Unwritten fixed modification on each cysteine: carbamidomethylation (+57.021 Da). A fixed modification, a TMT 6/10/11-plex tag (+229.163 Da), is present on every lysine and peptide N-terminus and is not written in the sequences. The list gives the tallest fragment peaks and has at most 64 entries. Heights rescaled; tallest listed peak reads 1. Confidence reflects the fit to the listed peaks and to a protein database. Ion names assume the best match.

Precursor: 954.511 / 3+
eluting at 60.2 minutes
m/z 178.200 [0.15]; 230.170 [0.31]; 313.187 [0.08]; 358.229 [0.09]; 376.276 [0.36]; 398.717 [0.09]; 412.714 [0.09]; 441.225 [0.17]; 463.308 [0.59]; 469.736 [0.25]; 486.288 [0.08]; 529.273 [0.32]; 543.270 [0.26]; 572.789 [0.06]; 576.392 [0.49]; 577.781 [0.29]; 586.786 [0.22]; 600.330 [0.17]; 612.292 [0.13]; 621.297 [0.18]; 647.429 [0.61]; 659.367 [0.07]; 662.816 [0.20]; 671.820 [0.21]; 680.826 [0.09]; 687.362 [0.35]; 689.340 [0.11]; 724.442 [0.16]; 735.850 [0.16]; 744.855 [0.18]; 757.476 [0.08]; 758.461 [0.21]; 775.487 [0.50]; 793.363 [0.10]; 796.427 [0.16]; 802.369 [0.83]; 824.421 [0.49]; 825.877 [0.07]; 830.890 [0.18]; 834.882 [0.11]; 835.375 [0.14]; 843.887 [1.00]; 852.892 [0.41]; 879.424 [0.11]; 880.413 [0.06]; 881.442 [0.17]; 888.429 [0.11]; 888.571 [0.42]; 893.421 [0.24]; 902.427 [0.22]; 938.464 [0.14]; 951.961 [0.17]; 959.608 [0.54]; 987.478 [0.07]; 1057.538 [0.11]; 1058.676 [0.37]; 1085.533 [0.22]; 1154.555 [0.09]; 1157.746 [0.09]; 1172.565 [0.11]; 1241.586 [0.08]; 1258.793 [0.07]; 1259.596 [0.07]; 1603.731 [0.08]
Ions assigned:
y1: 376.276
y2: 463.308
y3: 576.392
y4: 647.429
y5: 775.487
y6: 888.571
y7: 959.608
y8: 1058.676
y9: 1157.746
y10: 1258.793
b1: 358.229
b2: 486.288
b3: 600.330
b4: 687.362
b5: 824.421
b5(2+): 412.714
b6: 881.442
b6(2+): 441.225
b7: 938.464
b7(2+): 469.736
b8: 1085.533
b8(2+): 543.270
b9: 1172.565
b9(2+): 586.786
b10: 1259.596
b11(2+): 680.826
b12(2+): 744.855
b13: 1603.731
b13(2+): 802.369
b14(2+): 852.892
b15(2+): 902.427
b16(2+): 951.961
b17(2+): 987.478
y5-H2O: 757.476
y5-NH3: 758.461
b9-H2O: 1154.555
b9-H2O(2+): 577.781
b10-H2O: 1241.586
b10-H2O(2+): 621.297
b11-H2O(2+): 671.820
b12-H2O(2+): 735.850
b13-H2O(2+): 793.363
b14-H2O(2+): 843.887
b15-H2O(2+): 893.421
a4: 659.367
a5: 796.427
a8: 1057.538
internal ALQ: 313.187
cleaved tag: 230.170
Likeliest peptide: QQNSHGGFSSTQDTVVALQALSK
ID confidence: 0.99
Molecular formula: C117[13C]8H203N33[15N]2O41
Monoisotopic mass: 2860.5085 Da
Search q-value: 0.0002
Source protein: Pregnancy zone protein (Pzp, Q61838)
Position in protein: 1259-1281
Organism: Mus musculus
Order taken from the database: none

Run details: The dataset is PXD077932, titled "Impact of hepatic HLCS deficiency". The origin of the sample is Mus musculus. Cleaved with trypsin. Tandem mass spectra were obtained on Orbitrap Fusion Lumos by means of HCD fragmentation.